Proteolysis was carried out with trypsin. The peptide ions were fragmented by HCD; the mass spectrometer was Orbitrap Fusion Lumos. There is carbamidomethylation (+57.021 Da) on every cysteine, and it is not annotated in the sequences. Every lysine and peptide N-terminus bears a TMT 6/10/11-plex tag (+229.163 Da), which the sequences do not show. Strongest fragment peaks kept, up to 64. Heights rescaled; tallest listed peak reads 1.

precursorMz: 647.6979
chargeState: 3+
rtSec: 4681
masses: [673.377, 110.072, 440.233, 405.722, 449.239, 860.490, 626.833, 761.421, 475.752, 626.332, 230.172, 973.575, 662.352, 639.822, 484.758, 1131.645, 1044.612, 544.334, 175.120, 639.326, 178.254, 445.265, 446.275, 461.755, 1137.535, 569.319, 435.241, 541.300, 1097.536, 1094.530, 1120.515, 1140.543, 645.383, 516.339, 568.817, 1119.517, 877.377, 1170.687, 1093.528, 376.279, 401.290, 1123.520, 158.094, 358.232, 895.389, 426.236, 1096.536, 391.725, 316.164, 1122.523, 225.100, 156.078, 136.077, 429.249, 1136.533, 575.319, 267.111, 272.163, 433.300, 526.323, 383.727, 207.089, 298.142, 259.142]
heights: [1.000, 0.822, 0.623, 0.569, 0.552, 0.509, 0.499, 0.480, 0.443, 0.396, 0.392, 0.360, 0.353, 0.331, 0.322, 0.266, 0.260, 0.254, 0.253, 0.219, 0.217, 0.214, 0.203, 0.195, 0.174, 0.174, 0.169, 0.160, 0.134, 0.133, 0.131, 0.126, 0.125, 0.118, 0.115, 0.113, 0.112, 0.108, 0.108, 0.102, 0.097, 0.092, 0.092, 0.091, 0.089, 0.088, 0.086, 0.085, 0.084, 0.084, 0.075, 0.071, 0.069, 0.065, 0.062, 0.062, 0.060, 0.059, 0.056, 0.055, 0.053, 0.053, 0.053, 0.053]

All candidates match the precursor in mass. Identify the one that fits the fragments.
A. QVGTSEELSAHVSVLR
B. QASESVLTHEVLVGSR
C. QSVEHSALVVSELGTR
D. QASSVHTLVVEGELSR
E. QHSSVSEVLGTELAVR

Option C: QSVEHSALVVSELGTR.

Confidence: very strong
Peak annotations: 110.072 imm H, 158.094 y1-NH3, 175.120 y1, 207.089 HS-H2O internal, 225.100 HS internal, 230.172 intact tag, 259.142 y2-NH3, 267.111 EH internal, 272.163 SAL internal, 316.164 y3-NH3, 358.232 b1, 405.722 b5^2, 429.249 y4-NH3, 440.233 b6-H2O^2, 445.265 b2, 446.275 y4, 449.239 b6^2, 475.752 b7-H2O^2, 484.758 b7^2, 516.339 a3, 526.323 b3-H2O, 541.300 b8^2, 544.334 b3, 575.319 y5, 645.383 a4, 662.352 y6, 673.377 b4, 761.421 y7, 860.490 y8, 973.575 y9, 1044.612 y10, 1131.645 y11